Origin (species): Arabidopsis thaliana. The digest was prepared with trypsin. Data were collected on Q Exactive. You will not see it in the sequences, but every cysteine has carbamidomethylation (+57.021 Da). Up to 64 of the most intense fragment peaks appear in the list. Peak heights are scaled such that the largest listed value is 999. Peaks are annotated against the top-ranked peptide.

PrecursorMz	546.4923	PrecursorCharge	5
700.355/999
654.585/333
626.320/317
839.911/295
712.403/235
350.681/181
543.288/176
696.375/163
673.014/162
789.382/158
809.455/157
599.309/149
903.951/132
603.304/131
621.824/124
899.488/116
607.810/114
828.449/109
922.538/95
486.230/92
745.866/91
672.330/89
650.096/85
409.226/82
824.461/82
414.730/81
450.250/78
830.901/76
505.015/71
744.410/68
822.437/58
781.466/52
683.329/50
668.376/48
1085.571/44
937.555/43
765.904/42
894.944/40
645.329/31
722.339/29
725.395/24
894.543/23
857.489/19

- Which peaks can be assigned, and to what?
  409.226: y3 +FSR
603.304: y5 +GH
700.355: y6 +P
350.681: y6^2
828.449: y7 +K
414.730: y7^2
899.488: y8 +A
450.250: y8^2
1085.571: y9 +W
543.288: y9^2
607.810: y10^2 +E
672.330: y11^2 +E
745.866: y12^2 +F
789.382: y13^2 +S
839.911: y14^2 +T
903.951: y15^2 +K
673.014: y17^3 +PI
712.403: b6
809.455: b7 +P
922.538: b8 +I
822.437: b14^2
683.329: y6-17
830.901: y14-18^2
894.944: y15-18^2
894.543: a8
486.230: internal VDRD

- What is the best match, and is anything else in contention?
  ILVDRDPIKTSFEEWAKPGHFSR
Est. probability: 99%
Also possible: none

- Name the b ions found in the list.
  b6, b7, b8 and b14.

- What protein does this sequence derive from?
  Photosystem I P700 chlorophyll a apoprotein A1 (psaA, P56766), residues 12 to 34.